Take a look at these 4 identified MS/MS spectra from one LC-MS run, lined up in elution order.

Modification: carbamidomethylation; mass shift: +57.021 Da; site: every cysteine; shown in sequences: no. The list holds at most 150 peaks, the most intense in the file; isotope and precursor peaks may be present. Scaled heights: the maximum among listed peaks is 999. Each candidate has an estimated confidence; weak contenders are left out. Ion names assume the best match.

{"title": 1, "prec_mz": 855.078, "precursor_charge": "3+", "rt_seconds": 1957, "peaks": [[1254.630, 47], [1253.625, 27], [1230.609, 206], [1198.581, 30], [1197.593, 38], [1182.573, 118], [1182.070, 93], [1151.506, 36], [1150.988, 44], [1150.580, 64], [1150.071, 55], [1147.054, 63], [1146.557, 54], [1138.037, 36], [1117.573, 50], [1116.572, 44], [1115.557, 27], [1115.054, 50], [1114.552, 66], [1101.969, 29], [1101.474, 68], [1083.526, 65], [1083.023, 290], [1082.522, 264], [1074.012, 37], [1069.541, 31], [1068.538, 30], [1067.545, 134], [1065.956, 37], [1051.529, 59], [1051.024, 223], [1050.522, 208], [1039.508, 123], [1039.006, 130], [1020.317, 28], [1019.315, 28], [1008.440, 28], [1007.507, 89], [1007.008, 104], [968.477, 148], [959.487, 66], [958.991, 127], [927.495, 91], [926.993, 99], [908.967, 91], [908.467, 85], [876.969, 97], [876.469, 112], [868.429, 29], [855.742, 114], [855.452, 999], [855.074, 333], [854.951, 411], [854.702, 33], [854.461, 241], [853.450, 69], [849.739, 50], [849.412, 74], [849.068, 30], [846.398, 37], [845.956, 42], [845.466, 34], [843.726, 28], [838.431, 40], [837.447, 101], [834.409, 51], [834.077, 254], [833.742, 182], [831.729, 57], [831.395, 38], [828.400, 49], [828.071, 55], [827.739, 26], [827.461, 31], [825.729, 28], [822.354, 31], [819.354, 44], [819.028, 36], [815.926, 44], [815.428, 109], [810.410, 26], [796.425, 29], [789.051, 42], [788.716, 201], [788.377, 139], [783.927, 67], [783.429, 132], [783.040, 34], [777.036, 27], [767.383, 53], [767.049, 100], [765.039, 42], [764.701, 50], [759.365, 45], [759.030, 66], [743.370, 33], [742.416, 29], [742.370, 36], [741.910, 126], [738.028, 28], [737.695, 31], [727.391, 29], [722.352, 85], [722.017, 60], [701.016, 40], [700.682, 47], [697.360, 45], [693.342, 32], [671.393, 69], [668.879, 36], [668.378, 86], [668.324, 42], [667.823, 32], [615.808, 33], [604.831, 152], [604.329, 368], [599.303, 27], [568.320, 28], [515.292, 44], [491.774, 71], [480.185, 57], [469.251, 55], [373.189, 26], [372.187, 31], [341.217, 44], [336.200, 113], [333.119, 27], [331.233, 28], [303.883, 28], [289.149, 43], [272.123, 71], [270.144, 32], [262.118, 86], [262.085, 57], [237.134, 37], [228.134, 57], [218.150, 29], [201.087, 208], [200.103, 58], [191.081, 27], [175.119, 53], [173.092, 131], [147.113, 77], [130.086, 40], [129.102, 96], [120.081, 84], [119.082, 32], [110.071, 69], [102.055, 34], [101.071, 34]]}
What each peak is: y1 (175.12); y5 (515.29); y6 (671.39); y6(2+) (336.20); y9(2+) (491.77); y11(2+) (604.33); y12(2+) (668.38); y13(2+) (741.91); y14(2+) (815.43); y15(2+) (908.47); y16(2+) (958.99); y17(2+) (1039.01); y18(2+) (1082.52); y19(2+) (1146.56); y19(3+) (764.70); y20(2+) (1182.07); y20(3+) (788.38); y21(3+) (831.40); b2 (201.09); b3 (272.12); y14-CH4SO(2+) (783.43); y15-CH4SO(2+) (876.47); y16-CH4SO(2+) (926.99); y17-CH4SO(2+) (1007.01); y18-CH4SO(2+) (1050.52); y18-NH3(2+) (1074.01); y19-CH4SO(2+) (1114.55); y19-NH3(2+) (1138.04); y20-CH4SO(2+) (1150.07); a2 (173.09); precursor-CH4SO(3+) (833.74); precursor-H2O(3+) (849.07); precursor(3+) (855.07); Q immonium (101.07); E immonium (102.06); F immonium (120.08); y11(2+) isotope (604.83); y12(2+) isotope (668.88); y13(2+) isotope (742.42); y19(3+) isotope (765.04); y14-CH4SO(2+) isotope (783.93); y20(3+) isotope (788.72); y20(3+) 2nd isotope (789.05); y14(2+) isotope (815.93); y21(3+) isotope (831.73); precursor-CH4SO(3+) isotope (834.08); precursor-CH4SO(3+) 2nd isotope (834.41); y15-CH4SO(2+) isotope (876.97); y15(2+) isotope (908.97); y16-CH4SO(2+) isotope (927.50); y16(2+) isotope (959.49); y17-CH4SO(2+) isotope (1007.51); y17(2+) isotope (1039.51); y18-CH4SO(2+) isotope (1051.02); y18-CH4SO(2+) 2nd isotope (1051.53); y18(2+) isotope (1083.02); y18(2+) 2nd isotope (1083.53); y19-CH4SO(2+) isotope (1115.05); y19-CH4SO(2+) 2nd isotope (1115.56); y19(2+) isotope (1147.05); y20-CH4SO(2+) isotope (1150.58); y20(2+) isotope (1182.57)
Plausible peptides:
* AEAQSCTWM[+15.9949]FKPQPVDRPVGSR	99%
Modifications: oxidation on M9 | Formula: C110H171N33O34S2 | Bond coverage: 15 of 21 | Measured neutral mass: 2562.212 Da

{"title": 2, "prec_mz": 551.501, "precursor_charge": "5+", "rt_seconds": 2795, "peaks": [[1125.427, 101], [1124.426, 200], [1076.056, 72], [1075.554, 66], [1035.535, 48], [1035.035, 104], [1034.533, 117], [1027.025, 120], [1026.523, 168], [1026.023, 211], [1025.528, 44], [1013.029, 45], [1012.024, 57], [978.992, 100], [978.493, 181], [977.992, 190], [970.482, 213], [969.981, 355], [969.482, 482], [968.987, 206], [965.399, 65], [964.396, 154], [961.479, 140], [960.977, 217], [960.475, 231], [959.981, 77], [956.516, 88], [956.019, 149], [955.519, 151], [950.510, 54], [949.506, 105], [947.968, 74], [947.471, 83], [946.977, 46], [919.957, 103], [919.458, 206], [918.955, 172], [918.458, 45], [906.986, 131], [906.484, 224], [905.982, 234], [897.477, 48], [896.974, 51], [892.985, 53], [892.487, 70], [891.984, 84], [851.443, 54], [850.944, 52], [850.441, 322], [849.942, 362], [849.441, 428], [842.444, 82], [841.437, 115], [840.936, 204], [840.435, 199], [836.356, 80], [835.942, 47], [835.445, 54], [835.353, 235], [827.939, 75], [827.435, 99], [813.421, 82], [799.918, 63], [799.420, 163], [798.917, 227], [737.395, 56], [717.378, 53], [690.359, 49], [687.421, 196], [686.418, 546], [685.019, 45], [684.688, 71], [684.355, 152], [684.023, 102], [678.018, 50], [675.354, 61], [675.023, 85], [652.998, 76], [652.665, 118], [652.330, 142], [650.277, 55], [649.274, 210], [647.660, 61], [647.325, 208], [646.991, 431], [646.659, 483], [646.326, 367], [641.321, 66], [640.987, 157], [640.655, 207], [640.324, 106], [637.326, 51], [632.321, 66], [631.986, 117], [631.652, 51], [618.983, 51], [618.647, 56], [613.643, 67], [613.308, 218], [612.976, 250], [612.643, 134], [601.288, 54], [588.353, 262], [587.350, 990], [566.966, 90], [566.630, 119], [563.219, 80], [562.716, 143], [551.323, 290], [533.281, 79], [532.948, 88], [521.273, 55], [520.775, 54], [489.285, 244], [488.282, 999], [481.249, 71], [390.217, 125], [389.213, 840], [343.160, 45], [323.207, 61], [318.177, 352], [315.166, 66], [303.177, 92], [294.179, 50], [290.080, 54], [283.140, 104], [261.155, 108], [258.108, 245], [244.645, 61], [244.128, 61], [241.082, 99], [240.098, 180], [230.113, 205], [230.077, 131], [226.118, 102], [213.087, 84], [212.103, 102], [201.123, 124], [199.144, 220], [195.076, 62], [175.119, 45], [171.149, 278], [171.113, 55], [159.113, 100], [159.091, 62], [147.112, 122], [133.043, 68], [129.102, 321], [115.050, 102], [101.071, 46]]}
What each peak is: y1 (147.11); y2 (261.16); y3 (318.18); y4 (389.21); y5 (488.28); y5(2+) (244.65); y6 (587.35); y6(2+) (294.18); y7 (686.42); y17(2+) (905.98); b2 (258.11); b16(3+) (618.65); b17(2+) (977.99); b17(3+) (652.33); b18(2+) (1034.53); y1-H2O (129.10); y2-NH3 (244.13); y17-H2O(2+) (896.97); b2-H2O (240.10); b2-NH3 (241.08); b7-NH3 (813.42); b9-H2O(2+) (520.78); b9-NH3(2+) (521.27); b10-NH3(2+) (601.29); b16-H2O(2+) (918.46); b16-NH3(2+) (918.96); b17-H2O(2+) (968.99); b17-NH3(2+) (969.48); b18-H2O(2+) (1025.53); b18-NH3(2+) (1026.02); b19-NH3(2+) (1075.55); a1 (101.07); a2 (230.11); internal-VA (171.11); internal-VV-CO (171.15); internal-VV (199.14); internal-PD (213.09); internal-PPK (323.21); C(cam) immonium (133.04); y4 isotope (390.22); y5 isotope (489.29); y6 isotope (588.35); b16(3+) isotope (618.98); b17(3+) isotope (652.67); b17(3+) 2nd isotope (653.00); y7 isotope (687.42); y17-H2O(2+) isotope (897.48); y17(2+) isotope (906.48); y17(2+) 2nd isotope (906.99); b16-NH3(2+) isotope (919.46); b16-NH3(2+) 2nd isotope (919.96); b17-NH3(2+) isotope (969.98); b17-NH3(2+) 2nd isotope (970.48); b17(2+) isotope (978.49); b17(2+) 2nd isotope (978.99); b18-NH3(2+) isotope (1026.52); b18-NH3(2+) 2nd isotope (1027.03); b18(2+) isotope (1035.04); b18(2+) 2nd isotope (1035.54); b19-NH3(2+) isotope (1076.06)
Plausible peptides:
* QEPPKIHLDCPGRIPDTIVVVAGNK	90%
Modifications: only the fixed ones | Formula: C121H201N35O36S | Bond coverage: 11 of 24 | Measured neutral mass: 2752.469 Da

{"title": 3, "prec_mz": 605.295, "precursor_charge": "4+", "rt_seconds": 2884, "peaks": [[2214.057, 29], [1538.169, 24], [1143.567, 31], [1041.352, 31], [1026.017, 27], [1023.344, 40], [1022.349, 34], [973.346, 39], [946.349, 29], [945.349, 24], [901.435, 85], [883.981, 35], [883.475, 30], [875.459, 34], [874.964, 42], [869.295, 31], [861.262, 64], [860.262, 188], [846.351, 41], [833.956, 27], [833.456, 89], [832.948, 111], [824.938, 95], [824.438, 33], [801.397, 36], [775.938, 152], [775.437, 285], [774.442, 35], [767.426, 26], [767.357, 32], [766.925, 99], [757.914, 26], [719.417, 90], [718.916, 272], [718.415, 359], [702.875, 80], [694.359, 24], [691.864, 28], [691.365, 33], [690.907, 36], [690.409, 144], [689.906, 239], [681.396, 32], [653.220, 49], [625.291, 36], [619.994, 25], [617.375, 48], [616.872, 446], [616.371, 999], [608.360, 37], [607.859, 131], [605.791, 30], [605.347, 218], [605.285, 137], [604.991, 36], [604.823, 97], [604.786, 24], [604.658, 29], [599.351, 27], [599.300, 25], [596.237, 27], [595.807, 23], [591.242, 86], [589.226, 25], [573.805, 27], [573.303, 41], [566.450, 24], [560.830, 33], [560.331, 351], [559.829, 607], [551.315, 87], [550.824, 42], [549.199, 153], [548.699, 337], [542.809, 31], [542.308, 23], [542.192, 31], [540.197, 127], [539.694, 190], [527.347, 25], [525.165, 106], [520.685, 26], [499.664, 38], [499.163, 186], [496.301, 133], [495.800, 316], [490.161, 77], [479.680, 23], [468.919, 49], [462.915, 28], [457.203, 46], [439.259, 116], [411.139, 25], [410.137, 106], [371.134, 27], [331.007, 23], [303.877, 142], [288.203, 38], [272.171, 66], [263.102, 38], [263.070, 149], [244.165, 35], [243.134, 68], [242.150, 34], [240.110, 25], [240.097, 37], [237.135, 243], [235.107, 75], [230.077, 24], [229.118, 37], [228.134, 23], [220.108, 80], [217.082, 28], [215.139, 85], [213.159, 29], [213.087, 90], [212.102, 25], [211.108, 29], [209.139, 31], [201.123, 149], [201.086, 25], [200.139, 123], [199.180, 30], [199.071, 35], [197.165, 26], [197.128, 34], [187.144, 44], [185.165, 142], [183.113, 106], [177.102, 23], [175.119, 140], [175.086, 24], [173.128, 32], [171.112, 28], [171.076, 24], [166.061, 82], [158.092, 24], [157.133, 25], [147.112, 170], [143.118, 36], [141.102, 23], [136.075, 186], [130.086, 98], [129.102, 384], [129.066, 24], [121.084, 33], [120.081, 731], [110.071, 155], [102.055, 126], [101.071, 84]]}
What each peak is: y1 (175.12); y2 (272.17); y7(2+) (439.26); y8(2+) (495.80); y9(2+) (559.83); y10(2+) (616.37); y11(2+) (689.91); y12(2+) (718.42); y13(2+) (775.44); y14(2+) (832.95); y15(2+) (883.48); b2 (263.07); b3 (410.14); b4 (525.17); b5 (653.22); b7 (869.30); y1-NH3 (158.09); y9-NH3(2+) (551.32); y10-NH3(2+) (607.86); y11-NH3(2+) (681.40); y13-NH3(2+) (766.93); y14-NH3(2+) (824.44); y15-NH3(2+) (874.96); b2-CH4SO (199.07); b5-CH4SO (589.23); b9-H2O (1022.35); internal-VP (197.13); internal-LN-CO (200.14); internal-HV-CO (209.14); internal-TD (217.08); internal-LN (228.13); internal-DN (230.08); internal-DF-CO (235.11); internal-HV (237.14); internal-LQ (242.15); internal-DF (263.10); Q immonium (101.07); H immonium (110.07); F immonium (120.08); F immonium isotope (121.08); b3 isotope (411.14); y8(2+) isotope (496.30); y9(2+) isotope (560.33); y9(2+) 2nd isotope (560.83); y10-NH3(2+) isotope (608.36); y10(2+) isotope (616.87); y10(2+) 2nd isotope (617.38); y11(2+) isotope (690.41); y11(2+) 2nd isotope (690.91); y12(2+) isotope (718.92); y12(2+) 2nd isotope (719.42); y13-NH3(2+) isotope (767.43); y13(2+) isotope (775.94); y14(2+) isotope (833.46); y14(2+) 2nd isotope (833.96); y15-NH3(2+) isotope (875.46); y15(2+) isotope (883.98); b9-H2O isotope (1023.34)
Plausible peptides:
* M[+15.9949]DFDQTDNGFLQLNHVRVPR	99%
Modifications: oxidation on M1 | Formula: C104H160N32O33S | Bond coverage: 14 of 19 | Measured neutral mass: 2417.151 Da

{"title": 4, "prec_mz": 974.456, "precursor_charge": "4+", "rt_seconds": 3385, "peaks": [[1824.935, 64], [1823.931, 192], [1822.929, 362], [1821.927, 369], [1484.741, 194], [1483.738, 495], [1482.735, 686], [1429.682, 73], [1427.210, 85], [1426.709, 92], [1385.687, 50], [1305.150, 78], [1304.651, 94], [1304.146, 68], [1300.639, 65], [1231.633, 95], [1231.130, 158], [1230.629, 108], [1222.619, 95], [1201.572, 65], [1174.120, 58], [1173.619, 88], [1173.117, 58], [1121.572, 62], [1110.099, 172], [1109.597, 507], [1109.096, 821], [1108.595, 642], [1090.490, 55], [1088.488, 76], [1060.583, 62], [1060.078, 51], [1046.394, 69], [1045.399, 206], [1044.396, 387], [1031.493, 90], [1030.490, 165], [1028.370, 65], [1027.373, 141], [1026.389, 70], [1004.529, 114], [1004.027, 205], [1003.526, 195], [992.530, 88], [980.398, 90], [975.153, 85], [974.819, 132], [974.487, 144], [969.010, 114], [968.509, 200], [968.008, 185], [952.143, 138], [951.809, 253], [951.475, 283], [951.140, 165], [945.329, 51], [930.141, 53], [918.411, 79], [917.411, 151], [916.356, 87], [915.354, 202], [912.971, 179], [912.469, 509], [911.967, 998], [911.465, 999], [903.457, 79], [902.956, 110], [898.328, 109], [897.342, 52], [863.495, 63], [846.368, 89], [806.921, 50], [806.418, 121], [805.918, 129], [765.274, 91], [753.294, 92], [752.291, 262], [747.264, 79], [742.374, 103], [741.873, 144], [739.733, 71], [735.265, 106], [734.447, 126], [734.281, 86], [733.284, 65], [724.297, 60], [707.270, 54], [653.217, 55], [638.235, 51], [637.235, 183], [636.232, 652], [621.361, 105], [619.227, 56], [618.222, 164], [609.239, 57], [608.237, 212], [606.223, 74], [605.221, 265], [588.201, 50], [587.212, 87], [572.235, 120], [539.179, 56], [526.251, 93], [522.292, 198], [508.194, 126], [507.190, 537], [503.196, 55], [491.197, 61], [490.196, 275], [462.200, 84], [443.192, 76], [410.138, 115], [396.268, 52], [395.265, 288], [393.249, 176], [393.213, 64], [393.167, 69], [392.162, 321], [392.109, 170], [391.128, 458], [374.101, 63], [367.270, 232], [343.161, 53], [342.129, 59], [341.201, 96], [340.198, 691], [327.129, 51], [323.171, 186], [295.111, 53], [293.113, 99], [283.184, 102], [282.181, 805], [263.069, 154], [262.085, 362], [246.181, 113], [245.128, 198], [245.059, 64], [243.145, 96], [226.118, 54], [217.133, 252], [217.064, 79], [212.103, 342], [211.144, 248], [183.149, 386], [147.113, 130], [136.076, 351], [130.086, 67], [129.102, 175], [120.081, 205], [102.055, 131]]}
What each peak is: y1 (147.11); y2 (246.18); y3 (393.25); y4 (522.29); y5 (621.36); y6 (734.45); y8 (992.53); y9 (1121.57); y10 (1222.62); y11 (1385.69); y12 (1482.74); y12(2+) (741.87); y13(2+) (805.92); y15 (1821.93); y15(2+) (911.47); y16(2+) (968.01); y17(2+) (1003.53); y18(2+) (1060.08); y19(2+) (1108.60); y20(2+) (1173.12); y21(2+) (1230.63); y22(2+) (1304.15); y24(3+) (951.14); b2 (262.09); b3 (391.13); b4 (490.20); b5 (605.22); b6 (752.29); b7 (915.35); b8 (1044.40); y1-H2O (129.10); y1-NH3 (130.09); y15-NH3(2+) (902.96); b2-NH3 (245.06); b3-CH4SO (327.13); b3-NH3 (374.10); b5-H2O (587.21); b5-NH3 (588.20); b6-H2O (734.28); b6-NH3 (735.27); b7-H2O (897.34); b7-NH3 (898.33); b8-CH4SO (980.40); b8-H2O (1026.39); b8-NH3 (1027.37); a4 (462.20); a6 (724.30); internal-PI-CO (183.15); internal-PI (211.14); internal-PN (212.10); internal-PF-CO (217.13); internal-NK (243.15); internal-PF (245.13); internal-M[+15.9949]D (263.07); internal-PIA (282.18); internal-YE (293.11); internal-FM[+15.9949] (295.11); internal-PNK (340.20); internal-DEP (342.13); internal-NEV (343.16); internal-M[+15.9949]DE (392.11); internal-PFM[+15.9949] (392.16); internal-PIAI (395.27); internal-FM[+15.9949]D (410.14); internal-PFM[+15.9949]D (507.19); internal-FM[+15.9949]DE (539.18); internal-PFM[+15.9949]DE (636.23); internal-PFM[+15.9949]DEP (733.28); E immonium (102.06); F immonium (120.08); Y immonium (136.08); internal-PIA isotope (283.18); internal-PNK isotope (341.20); internal-PFM[+15.9949] isotope (393.17); internal-PIAI isotope (396.27); b4 isotope (491.20); internal-PFM[+15.9949]D isotope (508.19); b5 isotope (606.22); internal-PFM[+15.9949]DE isotope (637.24); internal-PFM[+15.9949]DE 2nd isotope (638.24); y12(2+) isotope (742.37); b6 isotope (753.29); y13(2+) isotope (806.42); y13(2+) 2nd isotope (806.92); y15-NH3(2+) isotope (903.46); y15(2+) isotope (911.97); y15(2+) 2nd isotope (912.47); y15(2+) 3rd isotope (912.97); b7 isotope (916.36); y24(3+) isotope (951.48); y24(3+) 2nd isotope (951.81); y24(3+) 3rd isotope (952.14); y16(2+) isotope (968.51); y16(2+) 2nd isotope (969.01); y17(2+) isotope (1004.03); y17(2+) 2nd isotope (1004.53); b8-NH3 isotope (1028.37); b8 isotope (1045.40); b8 2nd isotope (1046.39); y18(2+) isotope (1060.58); y19(2+) isotope (1109.10); y19(2+) 2nd isotope (1109.60); y19(2+) 3rd isotope (1110.10); y20(2+) isotope (1173.62); y20(2+) 2nd isotope (1174.12); y21(2+) isotope (1231.13); y21(2+) 2nd isotope (1231.63); y22(2+) isotope (1304.65); y22(2+) 2nd isotope (1305.15); y12 isotope (1483.74); y12 2nd isotope (1484.74); y15 isotope (1822.93); y15 2nd isotope (1823.93); y15 3rd isotope (1824.94)
Plausible peptides:
* M[+15.9949]NEVDFYEPFM[+15.9949]DEPIAIPNKPYTEEELVEFVK	99%
Modifications: oxidation on M1 and oxidation on M11 | Formula: C178H260N36O58S2 | Bond coverage: 27 of 31 | Measured neutral mass: 3893.795 Da

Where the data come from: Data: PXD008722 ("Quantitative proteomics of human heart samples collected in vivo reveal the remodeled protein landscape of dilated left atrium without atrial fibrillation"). Source organism: Homo sapiens. Deep label-free proteomics of cardiac biopsies taken during mitral valve surgery from patients with mitral valve regurgitation and dilated left atrium but no atrial fibrillation, comparing right atrium, left atrium and left ventricle. These runs cover only right atrial biopsies from three individuals, each pre-fractionated into 12 high-pH fractions. Sample details: material: right atrium biopsy; clinical group: mitral valve regurgitation; fraction: 3. Proteins were subjected to digestion with trypsin. Spectra were acquired by HCD fragmentation; the instrument was Q Exactive.